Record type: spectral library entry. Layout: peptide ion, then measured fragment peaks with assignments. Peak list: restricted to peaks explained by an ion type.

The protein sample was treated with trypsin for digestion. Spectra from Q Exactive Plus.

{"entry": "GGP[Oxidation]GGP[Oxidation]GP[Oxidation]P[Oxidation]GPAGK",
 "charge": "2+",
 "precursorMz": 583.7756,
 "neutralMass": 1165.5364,
 "productMz": [84.082, 127.087, 129.102, 143.082, 155.081, 171.077, 204.133, 228.098, 285.119, 342.141, 372.225, 413.208, 429.247, 441.723, 526.754, 655.340, 712.365, 825.410, 882.429, 939.440],
 "i": [9, 27, 12, 31, 12, 48, 34, 50, 37, 35, 8, 12, 57, 12, 97, 29, 11, 100, 16, 37],
 "ann": ["immonium K-NH3", "GP-CO internal", "y1-H2O", "GP[Oxidation]-CO internal", "GP internal", "GP[Oxidation] internal", "y2", "b3", "b4", "b5", "y4", "y9^2", "y5", "y10^2", "y12^2", "y7", "y8", "y9", "y10", "y11"]}
Confidence: fairly high, 85%